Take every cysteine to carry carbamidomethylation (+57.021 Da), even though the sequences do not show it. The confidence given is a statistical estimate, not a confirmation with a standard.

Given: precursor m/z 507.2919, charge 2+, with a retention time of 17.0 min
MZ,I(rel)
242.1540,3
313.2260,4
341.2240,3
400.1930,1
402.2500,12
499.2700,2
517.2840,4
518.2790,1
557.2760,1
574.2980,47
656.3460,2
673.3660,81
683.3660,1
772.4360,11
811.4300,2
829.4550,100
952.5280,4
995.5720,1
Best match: AIGVVGDAGVR
Assignment confidence: near certain
Modified residues: none; Precursor mass error: +2.7 ppm; Explained intensity: 97%; Cleavages seen: 7 of 10; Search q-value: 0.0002; Cleavage: one end was not made by the enzyme; Order taken from the database: A1-I2, G9-R11
Fragment assignments:
y9	829.4550
y7	673.3660
y6	574.2980
y4	402.2500
y8	772.4360
y5	517.2840
a4	313.2260
b3	242.1540
b4	341.2240
y7-NH3	656.3460
y5-H2O	499.2700
y9-H2O	811.4300
b8	683.3660
y6-NH3	557.2760

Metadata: Organism of origin: Phytophthora nicotianae. Sample details: material: zoospore flagella membrane fraction; time: zoospore stage; medium: V8 liquid medium, then 2% water agar for 7 days, zoospores released in water; extract: membrane-enriched (Mem-PER), SDS-PAGE gel band in-gel tryptic digest. The enzyme used for digestion was trypsin. Analysis was carried out on timsTOF Pro.